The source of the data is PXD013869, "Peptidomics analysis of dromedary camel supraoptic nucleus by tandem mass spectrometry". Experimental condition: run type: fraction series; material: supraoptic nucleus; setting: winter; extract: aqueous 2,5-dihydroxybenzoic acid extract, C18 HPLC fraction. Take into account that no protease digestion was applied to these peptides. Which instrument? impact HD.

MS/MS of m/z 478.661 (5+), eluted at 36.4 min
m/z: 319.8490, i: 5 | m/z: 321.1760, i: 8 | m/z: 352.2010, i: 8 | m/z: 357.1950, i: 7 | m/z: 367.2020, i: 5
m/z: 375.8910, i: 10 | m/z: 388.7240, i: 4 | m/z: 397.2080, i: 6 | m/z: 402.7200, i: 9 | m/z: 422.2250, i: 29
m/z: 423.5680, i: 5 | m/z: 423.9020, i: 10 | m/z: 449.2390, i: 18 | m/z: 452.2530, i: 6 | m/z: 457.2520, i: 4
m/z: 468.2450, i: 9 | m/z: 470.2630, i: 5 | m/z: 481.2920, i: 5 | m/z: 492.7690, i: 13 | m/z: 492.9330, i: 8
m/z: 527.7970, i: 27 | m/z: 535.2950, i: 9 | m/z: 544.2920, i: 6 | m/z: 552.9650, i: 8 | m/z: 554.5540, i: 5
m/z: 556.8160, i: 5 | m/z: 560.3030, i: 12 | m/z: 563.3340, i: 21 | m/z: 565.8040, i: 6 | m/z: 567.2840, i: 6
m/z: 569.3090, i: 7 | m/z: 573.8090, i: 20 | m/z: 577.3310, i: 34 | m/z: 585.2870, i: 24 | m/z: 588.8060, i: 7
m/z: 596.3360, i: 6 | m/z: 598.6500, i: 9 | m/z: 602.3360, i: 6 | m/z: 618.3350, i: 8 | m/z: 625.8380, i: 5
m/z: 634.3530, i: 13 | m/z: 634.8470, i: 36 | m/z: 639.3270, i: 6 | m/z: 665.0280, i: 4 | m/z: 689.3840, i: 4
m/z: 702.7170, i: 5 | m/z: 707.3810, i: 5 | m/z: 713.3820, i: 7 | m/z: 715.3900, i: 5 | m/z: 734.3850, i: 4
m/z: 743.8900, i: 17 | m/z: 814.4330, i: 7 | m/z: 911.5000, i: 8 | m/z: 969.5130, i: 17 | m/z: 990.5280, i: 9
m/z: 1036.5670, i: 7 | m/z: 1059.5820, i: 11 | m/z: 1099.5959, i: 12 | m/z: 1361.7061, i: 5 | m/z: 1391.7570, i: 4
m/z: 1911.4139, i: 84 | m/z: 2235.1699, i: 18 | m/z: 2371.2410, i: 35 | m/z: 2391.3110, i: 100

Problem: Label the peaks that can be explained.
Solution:
y3 321.1760
y6^2 357.1950
b7^2 367.2020
b4 397.2080
b8^2 402.7200
y4 422.2250
b9^2 452.2530
y8^2 457.2520
b5 468.2450
y9^2 492.7690
b15^3 492.9330
y16^3 552.9650
y10^2 556.8160
y5-H2O 567.2840
y5 585.2870
b12^2 588.8060
b6 596.3360
y17^3 598.6500
b18^3 602.3360
b13^2 639.3270
y19^3 665.0280
y20^3 702.7170
y6 713.3820
b7-H2O 715.3900
y14^2 743.8900
y7 814.4330
b10 990.5280
y21 2235.1699

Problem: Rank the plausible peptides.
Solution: PGELAKHAVSEGTKAVTKYTSSK - high